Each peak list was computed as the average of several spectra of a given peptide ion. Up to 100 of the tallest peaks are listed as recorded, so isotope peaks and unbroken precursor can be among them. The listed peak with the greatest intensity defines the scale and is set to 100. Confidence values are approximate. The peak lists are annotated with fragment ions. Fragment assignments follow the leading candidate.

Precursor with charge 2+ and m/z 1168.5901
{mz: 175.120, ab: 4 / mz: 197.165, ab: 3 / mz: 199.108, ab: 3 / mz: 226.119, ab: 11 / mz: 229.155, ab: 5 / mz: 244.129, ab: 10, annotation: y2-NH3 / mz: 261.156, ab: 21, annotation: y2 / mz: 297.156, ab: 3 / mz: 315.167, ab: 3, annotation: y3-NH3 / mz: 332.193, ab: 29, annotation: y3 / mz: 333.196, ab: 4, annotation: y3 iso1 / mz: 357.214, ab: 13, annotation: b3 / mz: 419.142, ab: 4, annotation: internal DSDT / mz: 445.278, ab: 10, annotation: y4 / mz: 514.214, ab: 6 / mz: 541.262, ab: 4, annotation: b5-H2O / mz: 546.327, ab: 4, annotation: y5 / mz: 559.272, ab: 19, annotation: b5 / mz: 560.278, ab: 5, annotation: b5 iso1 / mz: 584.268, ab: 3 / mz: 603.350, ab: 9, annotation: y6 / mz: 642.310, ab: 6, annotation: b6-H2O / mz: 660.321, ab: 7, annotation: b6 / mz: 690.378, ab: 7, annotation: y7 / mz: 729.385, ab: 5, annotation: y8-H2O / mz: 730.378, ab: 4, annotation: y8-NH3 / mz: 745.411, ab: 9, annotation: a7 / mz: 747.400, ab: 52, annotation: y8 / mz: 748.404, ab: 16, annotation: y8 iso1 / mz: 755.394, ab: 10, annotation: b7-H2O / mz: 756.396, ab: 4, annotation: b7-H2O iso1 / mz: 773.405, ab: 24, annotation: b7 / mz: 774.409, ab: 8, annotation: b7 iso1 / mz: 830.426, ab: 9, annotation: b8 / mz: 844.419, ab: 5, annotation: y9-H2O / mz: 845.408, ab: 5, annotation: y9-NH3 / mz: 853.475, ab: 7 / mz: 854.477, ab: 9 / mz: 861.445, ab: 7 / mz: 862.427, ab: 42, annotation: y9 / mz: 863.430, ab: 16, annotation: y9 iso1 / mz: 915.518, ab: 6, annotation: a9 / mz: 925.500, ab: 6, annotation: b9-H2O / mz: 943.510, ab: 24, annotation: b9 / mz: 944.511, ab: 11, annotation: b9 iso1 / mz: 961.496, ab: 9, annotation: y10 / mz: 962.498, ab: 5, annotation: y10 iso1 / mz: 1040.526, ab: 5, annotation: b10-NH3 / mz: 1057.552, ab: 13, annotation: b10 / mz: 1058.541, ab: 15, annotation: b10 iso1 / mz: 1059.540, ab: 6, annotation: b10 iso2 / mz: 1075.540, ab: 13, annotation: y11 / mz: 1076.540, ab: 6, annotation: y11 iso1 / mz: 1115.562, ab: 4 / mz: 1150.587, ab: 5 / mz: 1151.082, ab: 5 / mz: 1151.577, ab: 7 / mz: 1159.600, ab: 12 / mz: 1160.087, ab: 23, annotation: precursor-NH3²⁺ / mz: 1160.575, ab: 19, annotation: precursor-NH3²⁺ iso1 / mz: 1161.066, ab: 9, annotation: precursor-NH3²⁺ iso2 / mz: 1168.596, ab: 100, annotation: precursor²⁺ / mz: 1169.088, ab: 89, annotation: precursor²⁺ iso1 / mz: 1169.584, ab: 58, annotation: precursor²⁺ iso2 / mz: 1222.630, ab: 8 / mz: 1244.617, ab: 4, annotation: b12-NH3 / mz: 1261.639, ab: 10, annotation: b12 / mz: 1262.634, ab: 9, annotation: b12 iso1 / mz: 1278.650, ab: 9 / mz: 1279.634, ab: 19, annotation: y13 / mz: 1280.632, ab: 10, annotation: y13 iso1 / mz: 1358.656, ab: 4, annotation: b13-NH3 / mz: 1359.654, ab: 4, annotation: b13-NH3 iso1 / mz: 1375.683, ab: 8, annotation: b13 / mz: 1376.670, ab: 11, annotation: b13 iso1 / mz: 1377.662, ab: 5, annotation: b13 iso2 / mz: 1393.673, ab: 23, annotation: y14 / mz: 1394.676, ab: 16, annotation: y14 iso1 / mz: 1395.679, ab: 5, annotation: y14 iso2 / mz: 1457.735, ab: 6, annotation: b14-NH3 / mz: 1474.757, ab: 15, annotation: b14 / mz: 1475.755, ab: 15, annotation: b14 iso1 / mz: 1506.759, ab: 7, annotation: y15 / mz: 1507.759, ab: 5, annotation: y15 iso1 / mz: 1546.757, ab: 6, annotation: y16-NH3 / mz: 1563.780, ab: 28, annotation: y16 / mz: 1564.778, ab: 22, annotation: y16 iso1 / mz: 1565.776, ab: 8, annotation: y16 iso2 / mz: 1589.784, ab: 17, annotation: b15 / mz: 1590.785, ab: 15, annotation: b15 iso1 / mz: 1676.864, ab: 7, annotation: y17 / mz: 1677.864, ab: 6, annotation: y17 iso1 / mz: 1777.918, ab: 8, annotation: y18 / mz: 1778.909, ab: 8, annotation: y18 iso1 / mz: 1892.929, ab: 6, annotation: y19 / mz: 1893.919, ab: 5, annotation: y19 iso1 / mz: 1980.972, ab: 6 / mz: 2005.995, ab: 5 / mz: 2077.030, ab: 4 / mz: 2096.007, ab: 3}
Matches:
  KIDSDTLGLNGFNVN(deam)GSGTIANK (0.99)
Mods: deamidation on N15
Chemical formula: C99H162N28O37
Calculated monoisotopic mass: 2335.1656 Da
Backbone bonds with an ion: 18 of 22
Order not shown by the fragments: K1-D3, G11-F12, N22-K23

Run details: The origin of the sample is Escherichia coli. Fragmented by HCD.